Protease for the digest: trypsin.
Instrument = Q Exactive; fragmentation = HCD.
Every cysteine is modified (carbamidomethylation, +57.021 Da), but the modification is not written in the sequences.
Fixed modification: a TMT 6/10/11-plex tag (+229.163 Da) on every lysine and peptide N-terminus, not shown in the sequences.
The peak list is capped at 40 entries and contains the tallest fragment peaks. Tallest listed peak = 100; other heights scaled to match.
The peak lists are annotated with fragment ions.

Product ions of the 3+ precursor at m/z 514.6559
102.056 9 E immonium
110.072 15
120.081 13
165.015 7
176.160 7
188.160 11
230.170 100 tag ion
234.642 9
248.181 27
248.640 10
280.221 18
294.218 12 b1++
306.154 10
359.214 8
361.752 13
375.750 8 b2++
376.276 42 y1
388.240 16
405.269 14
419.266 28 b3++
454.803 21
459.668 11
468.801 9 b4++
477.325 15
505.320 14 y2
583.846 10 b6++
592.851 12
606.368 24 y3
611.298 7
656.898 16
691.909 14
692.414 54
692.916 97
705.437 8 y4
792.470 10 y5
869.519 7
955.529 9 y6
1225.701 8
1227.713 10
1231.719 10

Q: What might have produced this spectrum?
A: KYSVTEK
Confidence: 99%
Other possibilities: none found

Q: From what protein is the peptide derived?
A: Endoplasmic reticulum transmembrane protein (BCAP31, I3KB97), residues 72 to 78.

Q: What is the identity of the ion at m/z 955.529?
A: At m/z 955.529 the ion is y6, which denotes the last 6 residues (YSVTEK), charge 1+.

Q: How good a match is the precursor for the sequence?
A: Using the theoretical m/z of 514.6551, one obtains an error of +1.6 ppm.

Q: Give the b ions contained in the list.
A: b1, b2, b3, b4 and b6.